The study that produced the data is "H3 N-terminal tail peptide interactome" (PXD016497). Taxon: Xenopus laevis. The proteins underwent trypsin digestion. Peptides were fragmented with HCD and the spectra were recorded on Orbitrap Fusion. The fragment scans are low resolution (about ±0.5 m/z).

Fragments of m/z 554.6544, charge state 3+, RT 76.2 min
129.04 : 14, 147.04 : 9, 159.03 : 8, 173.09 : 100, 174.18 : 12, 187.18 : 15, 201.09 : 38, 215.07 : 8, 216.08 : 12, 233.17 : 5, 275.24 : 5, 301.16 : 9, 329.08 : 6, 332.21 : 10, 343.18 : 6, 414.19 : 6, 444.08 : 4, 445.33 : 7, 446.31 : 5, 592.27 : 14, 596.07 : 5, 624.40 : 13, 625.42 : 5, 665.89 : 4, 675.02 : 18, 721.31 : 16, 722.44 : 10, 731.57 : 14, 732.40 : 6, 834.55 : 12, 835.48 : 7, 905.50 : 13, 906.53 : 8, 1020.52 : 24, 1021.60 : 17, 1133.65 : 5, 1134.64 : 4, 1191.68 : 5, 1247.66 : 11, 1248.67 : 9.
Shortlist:
- TVLTGGLDALEFIGKK: secure
Modified residues: none
Molecular formula: C76H128N18O23
Calculated monoisotopic mass: 1660.9400 Da
Share of listed intensity explained: 76%
Cleavages seen: 14 of 15
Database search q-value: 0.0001
Precursor neutral mass: 1660.941 Da
Order not shown by the fragments: T1-V2
Labelled peaks:
* 147.04 = y(1)
* 275.24 = y(2)
* 332.21 = y(3)
* 445.33 = y(4)
* 592.27 = y(5)
* 721.31 = y(6)
* 834.55 = y(7)
* 905.50 = y(8)
* 1020.52 = y(9)
* 1133.65 = y(10)
* 596.07 = y(11)²⁺
* 1247.66 = y(12)
* 675.02 = y(13)²⁺
* 731.57 = y(14)²⁺
* 201.09 = b(2)
* 129.04 = y(1)-H2O
* 173.09 = a(2)
* 624.40 = y(12)²⁺ or b(7)-H2O
* 722.44 = y(6) isotope
* 835.48 = y(7) isotope
* 906.53 = y(8) isotope
* 1021.60 = y(9) isotope
* 1248.67 = y(12) isotope